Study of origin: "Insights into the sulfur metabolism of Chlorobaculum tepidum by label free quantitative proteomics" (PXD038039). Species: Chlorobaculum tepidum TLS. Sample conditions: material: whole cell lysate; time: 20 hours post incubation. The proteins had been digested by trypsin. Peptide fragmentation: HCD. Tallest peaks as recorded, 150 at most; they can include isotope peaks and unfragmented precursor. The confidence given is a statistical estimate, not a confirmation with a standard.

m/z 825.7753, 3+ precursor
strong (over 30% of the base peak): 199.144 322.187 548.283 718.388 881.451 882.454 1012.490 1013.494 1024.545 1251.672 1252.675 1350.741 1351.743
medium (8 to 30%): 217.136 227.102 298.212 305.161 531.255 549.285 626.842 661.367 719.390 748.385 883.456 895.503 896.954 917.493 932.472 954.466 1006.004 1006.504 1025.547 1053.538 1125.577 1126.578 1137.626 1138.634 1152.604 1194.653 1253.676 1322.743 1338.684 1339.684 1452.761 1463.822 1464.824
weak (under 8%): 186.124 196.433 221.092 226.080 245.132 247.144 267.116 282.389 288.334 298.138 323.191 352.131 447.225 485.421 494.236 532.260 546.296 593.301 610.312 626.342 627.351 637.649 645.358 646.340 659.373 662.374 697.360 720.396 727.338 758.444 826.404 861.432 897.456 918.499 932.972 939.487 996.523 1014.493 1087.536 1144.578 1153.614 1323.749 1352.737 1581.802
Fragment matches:
ion	m/z
y2 +FR	322.19
y4 +PE	548.28
y5 +I	661.37
y6 +G	718.39
y7 +Y	881.45
y8 +M	1012.49
y9 +L	1125.58
y12 +GGV	1338.68
b2 +VV	199.14
b3 +V	298.21
b6 +FEA	645.36
b7 +L	758.44
b8 +H	895.50
b9 +E	1024.55
b10 +L	1137.63
b11 +G	1194.65
b12 +G	1251.67
b12²⁺	626.34
b13 +V	1350.74
b14 +L	1463.82
y2-NH3	305.16
y4-NH3	531.26
a13	1322.74
LM-CO internal	217.14
YG internal	221.09
PE internal	227.10
LM internal	245.13
VF internal	247.14
MYG internal	352.13
VFEA internal	447.23
y2 13C	323.19
y4-NH3 13C	532.26
y4 13C	549.29
b12²⁺ 13C	626.84
y5 13C	662.37
y6 13C	719.39
y6 13C2	720.40
y7 13C	882.45
y7 13C2	883.46
y8 13C	1013.49
y8 13C2	1014.49
b9 13C	1025.55
y9 13C	1126.58
b10 13C	1138.63
b12 13C	1252.68
b12 13C2	1253.68
a13 13C	1323.75
y12 13C	1339.68
b13 13C	1351.74
b13 13C2	1352.74
b14 13C	1464.82
Potential peptides:
  VVVFEALHELGGVLMYGIPEFR: 99%
Chemical formula: C117H179N27O30S; Calculated mass: 2474.3032 Da; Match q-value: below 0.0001; Protein: Glutamate synthase, small subunit (gltD-1, Q8KF59); Residues: 164-185; Organism: Chlorobaculum tepidum; Measured neutral mass: 2474.304 Da; Residues the ladder does not order: F4-A6, P19-E20, F21-R22